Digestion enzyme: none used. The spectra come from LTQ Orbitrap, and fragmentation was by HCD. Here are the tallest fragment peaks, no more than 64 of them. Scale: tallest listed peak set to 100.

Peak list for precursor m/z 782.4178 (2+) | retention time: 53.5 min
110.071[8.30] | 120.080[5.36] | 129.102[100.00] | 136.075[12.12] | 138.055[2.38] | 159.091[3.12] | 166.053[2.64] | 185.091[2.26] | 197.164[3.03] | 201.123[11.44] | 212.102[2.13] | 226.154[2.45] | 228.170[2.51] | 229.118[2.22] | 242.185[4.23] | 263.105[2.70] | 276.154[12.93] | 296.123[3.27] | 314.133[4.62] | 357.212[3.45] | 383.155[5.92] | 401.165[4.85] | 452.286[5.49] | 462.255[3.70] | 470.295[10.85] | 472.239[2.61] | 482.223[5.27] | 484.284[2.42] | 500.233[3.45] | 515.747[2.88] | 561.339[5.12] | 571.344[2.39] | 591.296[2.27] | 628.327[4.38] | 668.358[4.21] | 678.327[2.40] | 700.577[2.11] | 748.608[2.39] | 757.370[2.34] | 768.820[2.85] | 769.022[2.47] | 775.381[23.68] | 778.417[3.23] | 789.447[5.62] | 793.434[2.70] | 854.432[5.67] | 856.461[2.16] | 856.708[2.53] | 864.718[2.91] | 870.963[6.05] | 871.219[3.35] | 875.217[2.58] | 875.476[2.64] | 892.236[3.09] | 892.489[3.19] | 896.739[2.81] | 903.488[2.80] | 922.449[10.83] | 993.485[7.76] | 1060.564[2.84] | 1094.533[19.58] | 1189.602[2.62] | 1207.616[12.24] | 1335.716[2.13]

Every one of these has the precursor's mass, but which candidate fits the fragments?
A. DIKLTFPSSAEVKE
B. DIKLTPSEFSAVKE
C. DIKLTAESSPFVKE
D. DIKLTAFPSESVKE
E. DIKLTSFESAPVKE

Answer: D

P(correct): 0.99
Labelled peaks:
775.38 y7+
1094.53 y10+
276.15 y2+
1207.62 y11+
201.12 a2+
470.30 b4+
922.45 y8+
993.49 y9+
789.45 b7+
452.29 b4-H2O+
120.08 F immonium
401.17 int. PSES
314.13 int. PSE
628.33 int. PSESVK
668.36 y12++
462.26 y4+
357.21 b3+
500.23 int. PSESV
296.12 int. PSE-H2O
1189.60 b11+
678.33 y6+
571.34 b5+
757.37 y7-H2O+
591.30 y5+
229.12 b2+
1335.72 y12+